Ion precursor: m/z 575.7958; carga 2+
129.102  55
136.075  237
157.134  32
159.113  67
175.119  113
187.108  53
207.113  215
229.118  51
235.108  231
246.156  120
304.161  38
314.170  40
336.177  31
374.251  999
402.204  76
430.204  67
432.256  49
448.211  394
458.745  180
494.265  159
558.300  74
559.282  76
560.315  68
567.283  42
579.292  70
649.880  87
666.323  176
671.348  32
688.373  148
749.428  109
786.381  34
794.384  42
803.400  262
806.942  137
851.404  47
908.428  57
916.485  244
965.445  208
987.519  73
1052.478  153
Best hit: YALDQQKER
Probability correct: 0.99
PTMs: none | Monoisotopic mass: 1149.5778 Da | Matched intensity: 42% | Bonds covered: 8 of 8 | Protein match: HlyD family efflux transporter periplasmic adaptor subunit (Amuc_0694, B2UPZ6) | Residues: 99-107 | Organism: Akkermansia muciniphila | Order taken from the database: none
Fragment ions:
* 803.400 = y6+
* 916.485 = y7+
* 136.075 = immonium Y
* 235.108 = b2+
* 207.113 = a2+
* 458.745 = y7++
* 494.265 = y8++
* 688.373 = y5+
* 175.119 = y1+
* 402.204 = y6++
* 987.519 = y8+
* 560.315 = y4+
* 229.118 = int LD
* 432.256 = y3+
* 567.283 = p-NH3++
* 304.161 = y2+
* 671.348 = y5-NH3+
* 336.177 = y5-NH3++

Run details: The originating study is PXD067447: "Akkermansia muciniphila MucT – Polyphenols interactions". The sample comes from Akkermansia muciniphila ATCC BAA-835. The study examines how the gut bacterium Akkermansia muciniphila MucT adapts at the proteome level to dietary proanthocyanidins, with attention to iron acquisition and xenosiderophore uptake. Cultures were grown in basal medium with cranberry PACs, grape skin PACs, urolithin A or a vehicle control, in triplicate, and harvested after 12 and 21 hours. Experimental condition: strain: MucT (ATCC BAA-835); material: cells; medium: basal medium; treatment: vehicle control; time: 21 h. Peptides were generated by digestion with trypsin. How were the spectra acquired? On Orbitrap Exploris 480, using HCD.